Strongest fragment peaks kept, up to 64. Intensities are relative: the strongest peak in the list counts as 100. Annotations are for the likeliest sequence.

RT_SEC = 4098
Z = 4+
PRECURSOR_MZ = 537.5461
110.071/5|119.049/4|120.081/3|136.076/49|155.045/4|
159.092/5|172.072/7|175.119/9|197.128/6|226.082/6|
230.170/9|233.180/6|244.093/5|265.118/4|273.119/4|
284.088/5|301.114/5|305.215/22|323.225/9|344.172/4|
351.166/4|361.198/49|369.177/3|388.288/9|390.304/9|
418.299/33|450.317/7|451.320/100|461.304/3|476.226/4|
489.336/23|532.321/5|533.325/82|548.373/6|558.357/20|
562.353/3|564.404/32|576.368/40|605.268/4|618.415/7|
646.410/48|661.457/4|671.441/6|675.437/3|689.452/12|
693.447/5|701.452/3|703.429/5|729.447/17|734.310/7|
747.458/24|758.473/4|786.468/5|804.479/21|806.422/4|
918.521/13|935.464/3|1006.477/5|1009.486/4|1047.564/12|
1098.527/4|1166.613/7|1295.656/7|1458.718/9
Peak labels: 136.076 Y immonium, 159.092 W immonium, 175.119 y(1), 305.215 intact tag, 344.172 y(2)-NH3, 361.198 y(2), 390.304 a(1), 418.299 b(1), 476.226 y(3), 489.336 b(2), 548.373 a(3), 558.357 b(3)-H2O, 576.368 b(3), 605.268 y(4), 661.457 a(4), 671.441 b(4)-H2O, 689.452 b(4), 734.310 y(5), 806.422 int K(+304.21)EED, 1166.613 y(6), 1295.656 y(7), 1458.718 y(8)
Suggested sequence: (+304.21)-LASIYEK(+304.21)EEDWR (very high)
Monoisotopic mass: 2146.1556 Da; Precursor error: -0.1 ppm; Share of listed intensity explained: 39%; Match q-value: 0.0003; Organism: Rattus norvegicus; Neutral mass: 2146.155 Da

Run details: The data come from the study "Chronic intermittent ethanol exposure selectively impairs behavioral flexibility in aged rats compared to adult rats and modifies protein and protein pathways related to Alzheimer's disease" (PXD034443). The biological source of the sample is Rattus norvegicus. Digest: trypsin. These spectra were measured on Q Exactive HF.